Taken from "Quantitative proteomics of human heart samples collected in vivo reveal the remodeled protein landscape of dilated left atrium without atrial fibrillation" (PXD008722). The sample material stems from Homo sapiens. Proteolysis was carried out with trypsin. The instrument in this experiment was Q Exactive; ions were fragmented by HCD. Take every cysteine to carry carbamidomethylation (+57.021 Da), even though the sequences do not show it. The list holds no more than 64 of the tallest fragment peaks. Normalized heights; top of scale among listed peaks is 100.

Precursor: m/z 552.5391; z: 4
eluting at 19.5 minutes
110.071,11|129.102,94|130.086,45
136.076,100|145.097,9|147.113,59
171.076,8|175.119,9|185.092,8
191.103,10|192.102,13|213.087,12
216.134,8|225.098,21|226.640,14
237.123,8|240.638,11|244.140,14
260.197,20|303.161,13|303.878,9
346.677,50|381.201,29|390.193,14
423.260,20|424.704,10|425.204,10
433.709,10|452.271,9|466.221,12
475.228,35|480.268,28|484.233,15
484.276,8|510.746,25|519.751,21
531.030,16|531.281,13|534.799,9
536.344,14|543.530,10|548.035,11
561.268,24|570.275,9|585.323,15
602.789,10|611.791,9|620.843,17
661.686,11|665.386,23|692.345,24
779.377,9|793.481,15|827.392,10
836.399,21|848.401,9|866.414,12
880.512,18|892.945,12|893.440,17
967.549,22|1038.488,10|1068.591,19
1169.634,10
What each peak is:
| m/z | ion |
|---|---|
| 110.071 | imm H |
| 129.102 | y_1-18 |
| 130.086 | y_1-17 |
| 136.076 | imm Y |
| 147.113 | y_1 |
| 185.092 | PD-28 internal |
| 191.103 | b_3^2+ |
| 213.087 | PD internal |
| 216.134 | SK internal |
| 225.098 | b_2 |
| 240.638 | b_4^2+ |
| 260.197 | y_2 |
| 346.677 | b_6^2+ |
| 381.201 | b_3 |
| 390.193 | b_7^2+ |
| 423.260 | y_3 |
| 424.704 | b_8-18^2+ |
| 425.204 | b_8-18^2+ isotope |
| 433.709 | b_8^2+ |
| 452.271 | a_4 |
| 475.228 | b_9-18^2+ |
| 480.268 | b_4 |
| 484.233 | b_9^2+ |
| 484.276 | y_8^2+ |
| 510.746 | b_10-18^2+ |
| 519.751 | b_10^2+ |
| 534.799 | y_9^2+ |
| 536.344 | y_4 |
| 548.035 | parent-18^4+ |
| 561.268 | b_11-18^2+ |
| 570.275 | b_11^2+ |
| 585.323 | y_10^2+ |
| 611.791 | b_12-18^2+ |
| 620.843 | y_11^2+ |
| 661.686 | y_18^3+ |
| 665.386 | y_5 |
| 692.345 | b_6 |
| 779.377 | b_7 |
| 793.481 | y_6 |
| 827.392 | b_16-18^2+ |
| 836.399 | b_16^2+ |
| 848.401 | b_8-18 |
| 866.414 | b_8 |
| 880.512 | y_7 |
| 892.945 | b_17^2+ |
| 893.440 | b_17^2+ isotope |
| 967.549 | y_8 |
| 1038.488 | b_10 |
| 1068.591 | y_9 |
| 1169.634 | y_10 |
Leading candidate: SHRVPDSSTATTSSKEIYLK
How sure: confident
Modifications: none
Elemental formula: C94H155N27O34
Calculated monoisotopic mass: 2206.1230 Da
Share of listed intensity explained: 87%
Bonds covered: 17 of 19
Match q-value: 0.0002
Taxon: Homo sapiens
Observed mass: 2206.127 Da
Residues the ladder does not order: S1-H2, P5-D6